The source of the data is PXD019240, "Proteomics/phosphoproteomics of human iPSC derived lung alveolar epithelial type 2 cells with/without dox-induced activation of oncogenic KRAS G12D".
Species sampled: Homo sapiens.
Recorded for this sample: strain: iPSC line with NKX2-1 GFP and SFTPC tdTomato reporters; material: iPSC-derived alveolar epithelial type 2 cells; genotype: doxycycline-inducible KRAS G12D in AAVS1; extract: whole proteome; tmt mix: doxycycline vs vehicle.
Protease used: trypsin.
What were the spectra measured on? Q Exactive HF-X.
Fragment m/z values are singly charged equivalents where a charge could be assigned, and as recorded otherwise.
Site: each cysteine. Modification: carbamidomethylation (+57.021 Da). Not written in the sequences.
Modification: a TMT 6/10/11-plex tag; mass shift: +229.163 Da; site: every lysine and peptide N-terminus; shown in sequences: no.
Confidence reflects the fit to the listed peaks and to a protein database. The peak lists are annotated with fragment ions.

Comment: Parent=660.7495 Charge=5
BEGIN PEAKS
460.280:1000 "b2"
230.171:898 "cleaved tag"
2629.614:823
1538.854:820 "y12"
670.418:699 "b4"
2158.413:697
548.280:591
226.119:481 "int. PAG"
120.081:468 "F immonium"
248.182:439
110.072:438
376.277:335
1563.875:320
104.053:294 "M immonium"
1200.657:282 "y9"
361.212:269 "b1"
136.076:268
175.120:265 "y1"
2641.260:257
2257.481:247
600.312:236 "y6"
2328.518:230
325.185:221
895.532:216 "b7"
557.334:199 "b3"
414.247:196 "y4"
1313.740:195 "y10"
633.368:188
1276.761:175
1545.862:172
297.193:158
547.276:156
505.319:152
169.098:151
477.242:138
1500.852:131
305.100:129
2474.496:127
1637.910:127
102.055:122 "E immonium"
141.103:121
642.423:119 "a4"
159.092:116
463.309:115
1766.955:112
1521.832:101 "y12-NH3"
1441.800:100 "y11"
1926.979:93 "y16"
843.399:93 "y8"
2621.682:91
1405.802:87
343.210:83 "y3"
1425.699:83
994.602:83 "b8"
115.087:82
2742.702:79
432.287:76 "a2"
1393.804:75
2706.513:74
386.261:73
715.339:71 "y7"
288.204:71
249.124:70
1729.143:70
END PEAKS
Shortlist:
* MVPIPAGVFTMGTDDPQIKQDGEAPAR (0.99)
Calculated monoisotopic mass: 3298.7096 Da
Precursor error: +0.5 ppm
Intensity explained: 48%
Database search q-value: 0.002
Taxon: Homo sapiens
Order taken from the database: P5-G7, F9-M11, G12-D15, G22-E23, P25-A26